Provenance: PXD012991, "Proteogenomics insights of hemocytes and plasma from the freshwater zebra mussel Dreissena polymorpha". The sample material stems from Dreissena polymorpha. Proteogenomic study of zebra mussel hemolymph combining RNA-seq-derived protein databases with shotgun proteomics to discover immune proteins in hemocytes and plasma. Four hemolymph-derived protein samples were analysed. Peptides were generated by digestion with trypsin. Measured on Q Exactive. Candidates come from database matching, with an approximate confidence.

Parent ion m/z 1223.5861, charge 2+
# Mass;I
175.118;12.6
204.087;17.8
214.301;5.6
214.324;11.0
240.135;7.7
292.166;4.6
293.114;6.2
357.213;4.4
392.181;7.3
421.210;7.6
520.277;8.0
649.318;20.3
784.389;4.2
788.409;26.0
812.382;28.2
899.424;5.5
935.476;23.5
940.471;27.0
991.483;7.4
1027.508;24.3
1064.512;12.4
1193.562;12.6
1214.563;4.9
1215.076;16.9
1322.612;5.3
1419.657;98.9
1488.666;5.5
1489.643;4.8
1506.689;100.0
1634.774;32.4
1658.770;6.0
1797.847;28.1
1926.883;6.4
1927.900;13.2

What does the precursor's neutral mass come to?
From (m/z − 1.00728) × 2 we get 2445.158 Da.

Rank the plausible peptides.
KEVYEYKSPEEEFPSGMLQR
Confidence: secure
Not ruled out: -

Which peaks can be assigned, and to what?
  175.118 y1
  788.409 y7
  935.476 y8
  1064.512 y9
  1193.562 y10
  1322.612 y11
  1419.657 y12
  1506.689 y13
  1634.774 y14
  1797.847 y15
  899.424 y15(2+)
  1926.883 y16
  357.213 b3
  520.277 b4
  649.318 b5
  812.382 b6
  940.471 b7
  1027.508 b8
  1658.770 b13
  1488.666 y13-18
  240.135 b2-18
  784.389 a6
  1215.076 precursor-17(2+)
  292.166 internal YK
  293.114 internal YE
  392.181 internal EVY
  421.210 internal EYK
  1927.900 y16 iso1